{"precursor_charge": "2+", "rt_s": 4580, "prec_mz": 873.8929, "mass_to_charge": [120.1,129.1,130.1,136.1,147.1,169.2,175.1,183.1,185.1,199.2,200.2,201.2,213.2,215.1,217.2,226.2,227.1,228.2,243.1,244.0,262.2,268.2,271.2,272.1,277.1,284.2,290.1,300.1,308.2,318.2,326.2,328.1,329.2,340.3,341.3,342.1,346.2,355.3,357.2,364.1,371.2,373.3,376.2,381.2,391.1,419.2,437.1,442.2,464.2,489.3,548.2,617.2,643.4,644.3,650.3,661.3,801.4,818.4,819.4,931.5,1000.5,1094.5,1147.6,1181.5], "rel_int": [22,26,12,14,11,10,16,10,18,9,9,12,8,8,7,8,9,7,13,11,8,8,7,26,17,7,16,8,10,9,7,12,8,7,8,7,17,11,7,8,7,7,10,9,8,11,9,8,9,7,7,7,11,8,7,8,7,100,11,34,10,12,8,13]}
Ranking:
#1 EC(cam)FESYLPASVAW(diox)R - 0.90
Precursor error: -0.4 ppm | Matched intensity: 42% | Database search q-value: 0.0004
Identified fragments:
- y7, 818.4
- y8, 931.5
- b2-H2O, 272.1
- immonium F, 120.1
- b2, 290.1
- y1, 175.1
- immonium Y, 136.1
- y10, 1181.5
- y9, 1094.5
- y7 isotope, 819.4
- b3-H2O, 419.2
- b3, 437.1
- y3, 464.2
- a2, 262.2
- b4-H2O, 548.2
- y5, 650.3
- y7-NH3, 801.4

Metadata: The sample originates from Salmonella phage SPN3US. Digested with trypsin. The instrument was Orbitrap Fusion Lumos. The fragment scans are low resolution (about ±0.5 m/z).